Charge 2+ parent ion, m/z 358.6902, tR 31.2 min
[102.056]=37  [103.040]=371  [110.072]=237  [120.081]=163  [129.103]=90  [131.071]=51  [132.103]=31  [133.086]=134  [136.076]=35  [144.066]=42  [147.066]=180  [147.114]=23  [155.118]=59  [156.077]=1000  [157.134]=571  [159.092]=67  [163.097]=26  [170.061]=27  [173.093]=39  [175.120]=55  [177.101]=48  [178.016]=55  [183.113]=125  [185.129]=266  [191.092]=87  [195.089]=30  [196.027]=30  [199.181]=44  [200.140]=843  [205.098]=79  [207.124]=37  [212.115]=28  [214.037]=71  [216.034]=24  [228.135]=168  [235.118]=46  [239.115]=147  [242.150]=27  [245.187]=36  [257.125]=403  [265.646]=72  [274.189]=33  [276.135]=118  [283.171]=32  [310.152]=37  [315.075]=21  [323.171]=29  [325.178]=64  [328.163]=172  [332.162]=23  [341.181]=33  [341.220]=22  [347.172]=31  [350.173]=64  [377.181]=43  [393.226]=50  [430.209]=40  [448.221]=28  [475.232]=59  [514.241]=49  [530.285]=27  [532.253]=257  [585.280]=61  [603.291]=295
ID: IAGFATH
Assignment confidence: 99%
Calculated monoisotopic mass: 715.3653 Da
Mass error: +0.7 ppm
Matched intensity: 55%
Bonds covered: 6 of 6
Protein: 40S ribosomal protein S17 (AXG93_700s1060, A0A176WPF4)
Measured neutral mass: 715.366 Da
Specificity: one end was not made by the enzyme
Residues the ladder does not order: none
Annotated peaks: 156.077 -> y1, 157.134 -> a2, 257.125 -> y2, 603.291 -> y6, 185.129 -> b2, 532.253 -> y5, 110.072 -> Imm-H, 328.163 -> y3, 120.081 -> Imm-F, 239.115 -> y2-H2O, 276.135 -> AGF internal, 205.098 -> GF internal, 585.280 -> y6-H2O, 475.232 -> y4, 514.241 -> y5-H2O, 177.101 -> GF-CO internal, 377.181 -> GFAT internal, 173.093 -> AT internal, 310.152 -> y3-H2O, 347.172 -> AGFA internal, 242.150 -> b3

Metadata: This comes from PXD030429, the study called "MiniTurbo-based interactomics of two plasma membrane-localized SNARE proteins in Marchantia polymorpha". Organism: Marchantia polymorpha. Digest: trypsin. Mass spectrometer Q Exactive, fragmentation HCD.